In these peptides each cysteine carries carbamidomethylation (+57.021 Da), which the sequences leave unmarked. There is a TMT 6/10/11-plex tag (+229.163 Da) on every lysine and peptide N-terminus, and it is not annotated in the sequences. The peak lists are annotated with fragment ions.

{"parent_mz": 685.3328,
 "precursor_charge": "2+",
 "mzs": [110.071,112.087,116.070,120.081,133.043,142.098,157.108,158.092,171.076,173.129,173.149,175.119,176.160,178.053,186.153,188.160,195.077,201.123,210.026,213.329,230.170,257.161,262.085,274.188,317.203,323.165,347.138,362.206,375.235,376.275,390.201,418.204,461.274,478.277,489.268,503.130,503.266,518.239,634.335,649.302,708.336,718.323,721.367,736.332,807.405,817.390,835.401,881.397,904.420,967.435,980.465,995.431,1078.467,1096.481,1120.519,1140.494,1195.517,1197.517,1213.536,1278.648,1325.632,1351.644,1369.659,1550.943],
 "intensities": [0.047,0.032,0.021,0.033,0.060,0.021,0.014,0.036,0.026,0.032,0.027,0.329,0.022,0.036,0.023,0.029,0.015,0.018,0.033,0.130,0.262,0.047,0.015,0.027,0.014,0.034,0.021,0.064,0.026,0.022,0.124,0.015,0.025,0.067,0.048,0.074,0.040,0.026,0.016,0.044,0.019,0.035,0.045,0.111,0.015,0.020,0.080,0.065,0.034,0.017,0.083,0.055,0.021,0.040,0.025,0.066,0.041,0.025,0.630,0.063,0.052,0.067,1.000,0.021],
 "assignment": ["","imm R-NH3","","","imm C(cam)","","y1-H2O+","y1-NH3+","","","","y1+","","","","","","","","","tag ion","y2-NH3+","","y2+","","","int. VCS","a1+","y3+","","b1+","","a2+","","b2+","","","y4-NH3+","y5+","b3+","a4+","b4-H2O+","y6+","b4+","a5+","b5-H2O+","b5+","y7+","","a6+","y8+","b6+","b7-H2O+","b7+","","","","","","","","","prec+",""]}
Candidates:
1. CVCSVCTVR, probability 0.99
Mods: only the fixed ones
Monoisotopic mass: 1368.6515 Da
Protein: E3 ubiquitin-protein ligase TRIM65 (TRIM65, Q6PJ69)
Protein positions: 112-120
Organism: Homo sapiens
Precursor neutral mass: 1368.651 Da

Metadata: Sample origin: Homo sapiens. Sample conditions: material: esophageal biopsy; multiplexed: Barrett's esophagus, paired adjacent normal and non-Barrett's control biopsies. Enzyme used for proteolysis: trypsin. Run on Q Exactive HF-X. Fragment peaks have been charge-reduced to 1+ wherever their charge could be determined.